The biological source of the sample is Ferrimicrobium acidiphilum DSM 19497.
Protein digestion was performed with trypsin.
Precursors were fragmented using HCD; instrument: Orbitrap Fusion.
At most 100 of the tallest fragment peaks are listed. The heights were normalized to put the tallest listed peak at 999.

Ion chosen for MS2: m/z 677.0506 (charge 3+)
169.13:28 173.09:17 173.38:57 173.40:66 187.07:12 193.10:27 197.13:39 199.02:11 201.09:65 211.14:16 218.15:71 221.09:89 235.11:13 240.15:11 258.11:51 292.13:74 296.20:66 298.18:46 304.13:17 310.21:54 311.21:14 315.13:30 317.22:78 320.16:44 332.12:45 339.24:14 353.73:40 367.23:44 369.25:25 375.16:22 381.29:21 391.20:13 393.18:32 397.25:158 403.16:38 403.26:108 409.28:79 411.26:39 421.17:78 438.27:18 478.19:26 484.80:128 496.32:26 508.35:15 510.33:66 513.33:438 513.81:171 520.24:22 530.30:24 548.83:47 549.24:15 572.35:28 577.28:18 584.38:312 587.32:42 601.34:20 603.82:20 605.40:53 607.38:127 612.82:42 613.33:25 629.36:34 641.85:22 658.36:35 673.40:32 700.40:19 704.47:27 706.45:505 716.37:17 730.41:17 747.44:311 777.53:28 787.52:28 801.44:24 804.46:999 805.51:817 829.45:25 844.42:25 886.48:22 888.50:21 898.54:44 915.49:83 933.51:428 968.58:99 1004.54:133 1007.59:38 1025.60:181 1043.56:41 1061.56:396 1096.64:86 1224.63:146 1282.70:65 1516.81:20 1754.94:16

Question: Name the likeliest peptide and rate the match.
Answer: TPVVPLVVYGAEGYAPVVAK
Probability: 0.95

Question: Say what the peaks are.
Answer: 218.15 y2; 317.22 y3; 584.38 y6; 747.44 y7; 804.46 y8; 933.51 y9; 1004.54 y10; 1061.56 y11; 1224.63 y12; 612.82 y12(2+); 298.18 b3; 397.25 b4; 607.38 b6; 706.45 b7; 968.58 b9; 1025.60 b10; 1096.64 b11; 1282.70 b13; 1516.81 b15; 496.32 y5-NH3; 730.41 y7-NH3; 915.49 y9-H2O; 1043.56 y11-H2O; 603.82 y12-H2O(2+); 1007.59 b10-H2O; 369.25 a4; 169.13 int(PV-CO); 173.09 int(AE-CO); 187.07 int(EG); 193.10 int(YG-CO); 197.13 int(PV); 201.09 int(AE); 211.14 int(PL); 221.09 int(YG); 235.11 int(YA); 258.11 int(GAE); 292.13 int(YGA); 296.20 int(PVV); 310.21 int(VPL); 315.13 int(GAEG); 320.16 int(VYG); 367.23 int(APVV); 391.20 int(VYGA); 409.28 int(VVPL); 421.17 int(YGAE); 572.35 int(PLVVY); 605.40 int(PVVPLV); 629.36 int(PLVVYG)

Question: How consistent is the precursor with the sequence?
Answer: m/z calculated: 677.0505. Resulting error: +0.2 ppm.